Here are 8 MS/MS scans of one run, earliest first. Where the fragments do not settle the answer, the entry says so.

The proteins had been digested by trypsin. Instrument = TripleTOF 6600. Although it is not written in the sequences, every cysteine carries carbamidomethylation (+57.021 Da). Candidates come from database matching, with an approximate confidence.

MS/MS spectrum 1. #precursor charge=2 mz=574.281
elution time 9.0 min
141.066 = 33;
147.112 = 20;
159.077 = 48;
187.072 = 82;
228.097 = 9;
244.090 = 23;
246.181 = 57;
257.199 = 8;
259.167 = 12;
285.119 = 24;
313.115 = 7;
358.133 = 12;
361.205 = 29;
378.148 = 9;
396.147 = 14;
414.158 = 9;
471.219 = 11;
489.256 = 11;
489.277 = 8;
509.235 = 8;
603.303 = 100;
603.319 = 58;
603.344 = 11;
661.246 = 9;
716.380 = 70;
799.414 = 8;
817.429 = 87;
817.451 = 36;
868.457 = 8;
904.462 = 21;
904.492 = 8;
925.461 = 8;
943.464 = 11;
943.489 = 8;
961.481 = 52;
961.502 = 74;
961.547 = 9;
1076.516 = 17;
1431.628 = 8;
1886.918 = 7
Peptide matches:
1) ADGSTINQN(+0.98)VK 99%
Annotation: 147.112 = y1, 246.181 = y2, 361.205 = y3, 489.256 = y4, 603.303 = y5, 716.380 = y6, 817.451 = y7, 904.462 = y8, 961.502 = y9, 1076.516 = y10, 187.072 = b2, 244.090 = b3, 799.414 = y7-H2O, 943.489 = y9-H2O, 313.115 = b4-H2O, 414.158 = b5-H2O, 159.077 = a2, 358.133 = NQN(+0.98) internal, 471.219 = INQN(+0.98) internal

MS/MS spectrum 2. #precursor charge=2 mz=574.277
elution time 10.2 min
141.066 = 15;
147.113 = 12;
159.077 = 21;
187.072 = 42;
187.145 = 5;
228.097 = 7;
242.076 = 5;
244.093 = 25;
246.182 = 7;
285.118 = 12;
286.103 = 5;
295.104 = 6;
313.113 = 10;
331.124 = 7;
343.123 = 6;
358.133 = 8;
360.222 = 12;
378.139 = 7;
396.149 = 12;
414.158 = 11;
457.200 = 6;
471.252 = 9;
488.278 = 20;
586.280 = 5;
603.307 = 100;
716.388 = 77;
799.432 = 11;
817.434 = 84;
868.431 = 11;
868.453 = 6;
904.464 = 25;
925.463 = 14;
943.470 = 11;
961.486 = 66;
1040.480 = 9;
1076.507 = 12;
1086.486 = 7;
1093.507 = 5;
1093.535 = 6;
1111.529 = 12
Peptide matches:
1) ADGSTIN(+0.98)QNVK 99%
Annotation: 147.113 = y1, 246.182 = y2, 360.222 = y3, 488.278 = y4, 603.307 = y5, 716.388 = y6, 817.434 = y7, 904.464 = y8, 961.486 = y9, 1076.507 = y10, 187.072 = b2, 244.093 = b3, 331.124 = b4, 471.252 = y4-NH3, 586.280 = y5-NH3, 799.432 = y7-H2O, 943.470 = y9-H2O, 313.113 = b4-H2O, 414.158 = b5-H2O, 159.077 = a2, 358.133 = N(+0.98)QN internal, 457.200 = N(+0.98)QNV internal

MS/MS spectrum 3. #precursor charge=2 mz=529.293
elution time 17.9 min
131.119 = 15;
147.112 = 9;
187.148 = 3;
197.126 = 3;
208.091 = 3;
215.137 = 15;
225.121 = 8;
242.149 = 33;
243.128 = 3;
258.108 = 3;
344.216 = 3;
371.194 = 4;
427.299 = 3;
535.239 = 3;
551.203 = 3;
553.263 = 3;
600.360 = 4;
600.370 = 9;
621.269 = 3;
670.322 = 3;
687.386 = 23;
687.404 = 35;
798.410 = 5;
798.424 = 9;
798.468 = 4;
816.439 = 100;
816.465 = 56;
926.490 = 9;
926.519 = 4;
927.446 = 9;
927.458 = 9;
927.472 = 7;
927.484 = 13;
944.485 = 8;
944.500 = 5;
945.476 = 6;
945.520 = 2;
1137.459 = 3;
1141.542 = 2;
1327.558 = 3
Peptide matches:
1) LQESGPSLVK 99%
Annotation: 147.112 = y1, 600.370 = y6, 687.404 = y7, 816.439 = y8, 944.500 = y9, 242.149 = b2, 371.194 = b3, 798.424 = y8-H2O, 926.490 = y9-H2O, 927.484 = y9-NH3, 225.121 = b2-NH3, 258.108 = QE internal

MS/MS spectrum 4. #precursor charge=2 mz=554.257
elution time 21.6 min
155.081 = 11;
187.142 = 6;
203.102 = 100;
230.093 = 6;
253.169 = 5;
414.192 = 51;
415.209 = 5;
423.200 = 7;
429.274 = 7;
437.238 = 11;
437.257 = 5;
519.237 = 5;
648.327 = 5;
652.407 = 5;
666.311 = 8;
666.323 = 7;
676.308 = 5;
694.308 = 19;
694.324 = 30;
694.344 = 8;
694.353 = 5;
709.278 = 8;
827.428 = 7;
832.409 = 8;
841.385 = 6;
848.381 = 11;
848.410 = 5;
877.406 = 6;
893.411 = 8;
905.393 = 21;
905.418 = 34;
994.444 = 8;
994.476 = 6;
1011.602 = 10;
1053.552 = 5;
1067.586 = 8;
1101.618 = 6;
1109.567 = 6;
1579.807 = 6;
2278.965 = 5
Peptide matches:
1) CPPPELPGGPS 55%
Annotation: 203.102 = y2, 414.192 = y5, 694.324 = b6, 848.410 = b8, 905.418 = b9, 832.409 = y9-H2O, 676.308 = b6-H2O, 230.093 = a2, 666.323 = a6, 155.081 = PG internal, 437.238 = PPEL internal

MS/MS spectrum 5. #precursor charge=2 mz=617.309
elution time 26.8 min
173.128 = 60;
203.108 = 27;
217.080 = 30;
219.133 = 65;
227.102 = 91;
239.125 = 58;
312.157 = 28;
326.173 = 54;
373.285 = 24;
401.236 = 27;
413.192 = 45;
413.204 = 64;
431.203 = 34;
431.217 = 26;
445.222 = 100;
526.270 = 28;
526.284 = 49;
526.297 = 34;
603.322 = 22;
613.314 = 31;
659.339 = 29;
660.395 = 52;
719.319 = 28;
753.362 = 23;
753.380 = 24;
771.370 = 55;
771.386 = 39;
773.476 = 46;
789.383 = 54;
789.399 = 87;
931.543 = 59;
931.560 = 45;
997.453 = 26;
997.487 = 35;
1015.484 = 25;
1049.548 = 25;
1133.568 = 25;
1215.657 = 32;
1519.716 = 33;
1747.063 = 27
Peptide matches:
1) DTLTISGTPEVT 85%
Annotation: 219.133 = y2, 445.222 = y4, 217.080 = b2, 431.217 = b4, 789.399 = b8, 1015.484 = b10, 312.157 = b3-H2O, 413.204 = b4-H2O, 526.284 = b5-H2O, 613.314 = b6-H2O, 771.386 = b8-H2O, 997.487 = b10-H2O

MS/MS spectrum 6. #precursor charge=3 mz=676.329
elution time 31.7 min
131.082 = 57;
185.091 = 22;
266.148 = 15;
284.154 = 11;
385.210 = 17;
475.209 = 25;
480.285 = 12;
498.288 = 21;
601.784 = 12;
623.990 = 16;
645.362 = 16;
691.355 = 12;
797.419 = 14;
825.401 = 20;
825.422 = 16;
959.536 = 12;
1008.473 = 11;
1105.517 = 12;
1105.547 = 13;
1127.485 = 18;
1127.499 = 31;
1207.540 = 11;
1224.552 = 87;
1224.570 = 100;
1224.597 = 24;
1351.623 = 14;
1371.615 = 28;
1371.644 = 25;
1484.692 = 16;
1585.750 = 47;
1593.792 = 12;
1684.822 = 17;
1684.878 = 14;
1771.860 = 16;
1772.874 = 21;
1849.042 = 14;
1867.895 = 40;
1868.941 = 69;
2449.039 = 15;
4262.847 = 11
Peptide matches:
1) SAPSVTLFPPSTEELSTNK with a sodium ion in place of a proton (+21.982 Da); the site is not settled 90%
Annotation: 131.082 = y2++, 691.355 = y6, 1127.499 = y10, 1224.570 = y11, 1371.644 = y12, 1484.692 = y13, 1585.750 = y14, 1684.822 = y15, 1771.860 = y16, 1868.941 = y17, 1207.540 = y11-NH3, 185.091 = PS internal, 498.288 = PSVTL internal, 1772.874 = y16 isotope

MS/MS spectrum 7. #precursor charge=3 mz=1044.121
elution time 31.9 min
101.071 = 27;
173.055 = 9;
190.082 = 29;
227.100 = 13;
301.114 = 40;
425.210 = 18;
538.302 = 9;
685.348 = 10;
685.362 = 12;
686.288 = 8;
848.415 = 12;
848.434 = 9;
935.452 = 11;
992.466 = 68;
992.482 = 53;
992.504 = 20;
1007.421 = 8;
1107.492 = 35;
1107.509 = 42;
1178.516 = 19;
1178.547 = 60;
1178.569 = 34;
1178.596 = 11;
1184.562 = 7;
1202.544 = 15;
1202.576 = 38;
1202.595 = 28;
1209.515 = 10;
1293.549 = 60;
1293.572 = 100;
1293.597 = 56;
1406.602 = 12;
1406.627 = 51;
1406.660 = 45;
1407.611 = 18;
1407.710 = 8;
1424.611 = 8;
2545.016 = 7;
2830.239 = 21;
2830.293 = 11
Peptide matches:
1) N(+0.98)GQPESEDKYGTTTSQLDADGSYFLYSR 85%
Annotation: 425.210 = y3, 538.302 = y4, 685.362 = y5, 848.434 = y6, 935.452 = y7, 992.482 = y8, 1107.509 = y9, 1178.547 = y10, 1293.572 = y11, 1406.660 = y12, 2830.293 = y25, 173.055 = b2, 301.114 = b3, 1293.597 = y23-H2O++, 1406.627 = y25-H2O++, 227.100 = PE internal, 101.071 = Imm-Q

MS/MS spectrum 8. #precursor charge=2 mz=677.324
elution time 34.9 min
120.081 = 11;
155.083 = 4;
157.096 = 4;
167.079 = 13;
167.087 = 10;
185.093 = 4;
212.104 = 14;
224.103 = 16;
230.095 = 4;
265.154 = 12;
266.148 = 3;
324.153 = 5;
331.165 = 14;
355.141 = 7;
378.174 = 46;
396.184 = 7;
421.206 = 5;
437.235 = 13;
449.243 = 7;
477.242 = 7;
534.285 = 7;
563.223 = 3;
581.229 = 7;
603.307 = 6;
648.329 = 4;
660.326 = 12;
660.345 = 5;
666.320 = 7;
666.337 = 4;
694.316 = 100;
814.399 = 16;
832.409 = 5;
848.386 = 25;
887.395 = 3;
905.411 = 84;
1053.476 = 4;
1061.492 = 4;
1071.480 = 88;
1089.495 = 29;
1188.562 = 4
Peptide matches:
1) CPPPELPGGPSVF 99%
Annotation: 265.154 = y2, 449.243 = y4, 660.326 = y7, 355.141 = b3, 581.229 = b5, 694.316 = b6, 848.386 = b8, 905.411 = b9, 1089.495 = b11, 1188.562 = b12, 563.223 = b5-H2O, 887.395 = b9-H2O, 1071.480 = b11-H2O, 230.095 = a2, 666.320 = a6, 324.153 = PPE internal, 396.184 = PGGPS internal, 421.206 = PPPE internal, 437.235 = PPEL internal, 534.285 = PPPEL internal, 120.081 = Imm-F